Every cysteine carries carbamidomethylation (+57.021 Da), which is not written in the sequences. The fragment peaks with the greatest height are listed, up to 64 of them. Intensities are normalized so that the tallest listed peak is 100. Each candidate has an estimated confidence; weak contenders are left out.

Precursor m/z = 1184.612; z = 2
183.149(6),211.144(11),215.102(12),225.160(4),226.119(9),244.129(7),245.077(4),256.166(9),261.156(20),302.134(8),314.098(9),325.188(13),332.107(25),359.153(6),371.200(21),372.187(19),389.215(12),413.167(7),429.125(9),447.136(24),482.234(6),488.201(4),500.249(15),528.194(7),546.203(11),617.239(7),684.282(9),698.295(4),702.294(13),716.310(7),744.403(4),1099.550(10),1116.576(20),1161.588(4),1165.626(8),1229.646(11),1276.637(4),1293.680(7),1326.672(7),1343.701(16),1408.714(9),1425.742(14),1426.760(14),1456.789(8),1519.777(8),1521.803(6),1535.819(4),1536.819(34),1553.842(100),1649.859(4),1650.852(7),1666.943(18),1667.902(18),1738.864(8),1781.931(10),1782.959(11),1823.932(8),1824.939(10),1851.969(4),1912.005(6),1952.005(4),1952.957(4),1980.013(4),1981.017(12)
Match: GVVDSEDLPLNISRENLQQNK
ID confidence: very high
Next best: none found
PTMs: none
Calculated mass: 2367.2030 Da
Intensity explained: 64%
Protein: Heat shock protein 83-1 (LMXM_32_0312, E9B3L2)
Protein's organism: Leishmania mexicana
Precursor neutral mass: 2367.209 Da
Order taken from the database: G1-V3, D4-D7, N11-I12, S13-E15, L17-Q18, N20-K21
Labelled peaks:
183.149(6) = int(LP-CO),211.144(11) = int(LP),215.102(12) = int(VD),225.160(4) = none,226.119(9) = none,244.129(7) = y2-NH3,245.077(4) = int(ED),256.166(9) = b3,261.156(20) = y2,302.134(8) = int(VDS),314.098(9) = int(DSE-H2O),325.188(13) = int(PLN),332.107(25) = int(DSE),359.153(6) = none,371.200(21) = none,372.187(19) = y3-NH3,389.215(12) = y3,413.167(7) = none,429.125(9) = none,447.136(24) = int(DSED),482.234(6) = none,488.201(4) = none,500.249(15) = y4-NH3,528.194(7) = none,546.203(11) = none,617.239(7) = none,684.282(9) = b7-H2O,698.295(4) = none,702.294(13) = b7,716.310(7) = none,744.403(4) = y6,1099.550(10) = y9-NH3,1116.576(20) = y9,1161.588(4) = none,1165.626(8) = none,1229.646(11) = none,1276.637(4) = none,1293.680(7) = none,1326.672(7) = y11-NH3,1343.701(16) = y11,1408.714(9) = none,1425.742(14) = none,1426.760(14) = none,1456.789(8) = y12,1519.777(8) = none,1521.803(6) = none,1535.819(4) = y13-H2O,1536.819(34) = y13-NH3,1553.842(100) = y13,1649.859(4) = none,1650.852(7) = none,1666.943(18) = y14,1667.902(18) = none,1738.864(8) = b16,1781.931(10) = none,1782.959(11) = none,1823.932(8) = none,1824.939(10) = none,1851.969(4) = none,1912.005(6) = none,1952.005(4) = a18,1952.957(4) = none,1980.013(4) = b18,1981.017(12) = y17-NH3

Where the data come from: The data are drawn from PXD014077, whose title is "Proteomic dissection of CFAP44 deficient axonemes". The origin of the sample is Leishmania mexicana MHOM/GT/2001/U1103. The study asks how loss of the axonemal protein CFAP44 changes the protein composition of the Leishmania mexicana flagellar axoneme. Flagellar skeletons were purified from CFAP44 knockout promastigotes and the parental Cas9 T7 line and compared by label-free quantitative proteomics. Sample conditions: strain: MHOM/GT/2001/U1103 Cas9 T7; material: flagellar skeletons (axonemes) of promastigotes; genotype: parental (Cas9 T7); extract: detergent- and salt-insoluble flagellar skeleton fraction. The protease used was trypsin. Data were collected with HCD fragmentation on Q Exactive.